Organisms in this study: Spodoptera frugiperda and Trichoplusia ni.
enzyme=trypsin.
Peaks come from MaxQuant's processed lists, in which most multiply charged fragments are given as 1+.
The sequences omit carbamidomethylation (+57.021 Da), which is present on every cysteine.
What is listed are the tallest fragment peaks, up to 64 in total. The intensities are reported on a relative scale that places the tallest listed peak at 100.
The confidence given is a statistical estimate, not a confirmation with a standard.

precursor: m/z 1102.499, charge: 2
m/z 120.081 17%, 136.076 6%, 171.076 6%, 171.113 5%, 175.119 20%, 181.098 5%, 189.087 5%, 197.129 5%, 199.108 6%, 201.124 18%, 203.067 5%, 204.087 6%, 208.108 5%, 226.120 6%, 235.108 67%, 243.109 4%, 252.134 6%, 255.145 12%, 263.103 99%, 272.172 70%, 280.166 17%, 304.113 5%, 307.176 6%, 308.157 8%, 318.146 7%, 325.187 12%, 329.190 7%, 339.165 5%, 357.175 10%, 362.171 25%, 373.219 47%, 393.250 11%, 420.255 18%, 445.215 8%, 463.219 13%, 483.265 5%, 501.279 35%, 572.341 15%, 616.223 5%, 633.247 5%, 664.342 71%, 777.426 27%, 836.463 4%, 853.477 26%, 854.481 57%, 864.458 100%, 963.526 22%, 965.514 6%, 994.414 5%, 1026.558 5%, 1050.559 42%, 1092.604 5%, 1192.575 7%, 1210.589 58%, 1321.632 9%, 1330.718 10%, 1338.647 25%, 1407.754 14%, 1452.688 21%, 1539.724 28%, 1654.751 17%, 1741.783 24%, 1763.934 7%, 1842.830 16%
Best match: DFVTSDSNQCSVSLYQTPR
Assignment confidence: 0.99
Modifications: only the fixed ones | Elemental formula: C92H142N26O35S | Theoretical neutral mass: 2202.9852 Da | Cleavages seen: 17 of 18 | From protein: CDP-diacylglycerol--glycerol-3-phosphate 3-phosphatidyltransferase (SFRICE_007313, A0A2H1X2Y9) | Protein positions: 115-133 | Observed mass: 2202.983 Da | Order not shown by the fragments: D1-F2
Assigned peaks:
- 120.081: imm(F)
- 136.076: imm(Y)
- 171.076: int(TS-H2O)
- 171.113: int(TP-CO)
- 175.119: y(1)
- 181.098: int(TP-H2O)
- 189.087: int(TS)
- 199.108: int(TP)
- 201.124: int(VT)
- 203.067: int(SD)
- 235.108: a(2)
- 243.109: int(NQ)
- 255.145: y(2)-NH3
- 263.103: b(2)
- 272.172: y(2)
- 304.113: int(TSD)
- 362.171: b(3)
- 373.219: y(3)
- 463.219: b(4)
- 483.265: y(4)-H2O
- 501.279: y(4)
- 664.342: y(5)
- 777.426: y(6)
- 864.458: y(7)
- 963.526: y(8)
- 994.414: b(9)
- 1050.559: y(9)
- 1192.575: y(10)-H2O
- 1210.589: y(10)
- 1321.632: y(11)-NH3
- 1338.647: y(11)
- 1452.688: y(12)
- 1539.724: y(13)
- 1654.751: y(14)
- 1741.783: y(15)
- 1842.830: y(16)